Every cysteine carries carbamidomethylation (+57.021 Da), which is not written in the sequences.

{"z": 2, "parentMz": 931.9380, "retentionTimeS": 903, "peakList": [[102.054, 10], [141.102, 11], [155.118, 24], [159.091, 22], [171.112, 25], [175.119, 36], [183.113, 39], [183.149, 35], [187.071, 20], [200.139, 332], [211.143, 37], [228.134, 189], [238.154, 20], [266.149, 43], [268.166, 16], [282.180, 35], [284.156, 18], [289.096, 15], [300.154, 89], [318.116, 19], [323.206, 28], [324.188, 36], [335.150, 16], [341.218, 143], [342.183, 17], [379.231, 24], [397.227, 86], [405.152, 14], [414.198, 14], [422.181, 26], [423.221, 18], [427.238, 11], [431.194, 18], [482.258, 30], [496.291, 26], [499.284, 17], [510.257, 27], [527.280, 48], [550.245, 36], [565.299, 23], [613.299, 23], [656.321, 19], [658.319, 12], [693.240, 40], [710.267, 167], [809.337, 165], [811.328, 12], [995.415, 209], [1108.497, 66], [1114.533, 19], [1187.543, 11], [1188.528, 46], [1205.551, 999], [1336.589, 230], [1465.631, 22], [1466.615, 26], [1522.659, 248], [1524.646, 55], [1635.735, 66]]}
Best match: NLLGEMPLWVCQSCR
Confidence: 99%
Not ruled out: nothing close
Mods: only the fixed ones; Chemical formula: C79H127N23O23S3; Monoisotopic mass: 1861.8637 Da; Intensity explained: 86%; Backbone bonds with an ion: 13 of 14; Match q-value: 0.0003; Order taken from the database: N1-L2
What each peak is: 1205.551: y9 | 200.139: a2 | 1522.659: y12 | 1336.589: y10 | 995.415: y7 | 228.134: b2 | 710.267: y5 | 809.337: y6 | 341.218: b3 | 300.154: LGE internal | 1635.735: y13 | 1108.497: y8 | 527.280: b5 | 1188.528: y9-NH3 | 693.240: y5-NH3 | 211.143: PL internal | 550.245: y4 | 324.188: b3-NH3 | 175.119: y1 | 183.149: PL-CO internal | 323.206: b3-H2O | 510.257: b5-NH3 | 422.181: y3 | 496.291: PLWV internal | 171.112: LG internal | 159.091: imm. W | 1465.631: y11 | 187.071: GE internal | 656.321: PLWVC internal | 431.194: LGEM internal | 499.284: a5 | 342.183: MPL internal | 335.150: y2 | 289.096: CQ internal | 405.152: y3-NH3 | 658.319: b6 | 1187.543: y9-H2O | 102.054: imm. E

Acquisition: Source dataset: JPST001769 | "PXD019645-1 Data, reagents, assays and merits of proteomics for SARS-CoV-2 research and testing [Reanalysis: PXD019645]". Enzymatic digestion was performed using trypsin. The instrument in this experiment was Orbitrap Fusion Lumos.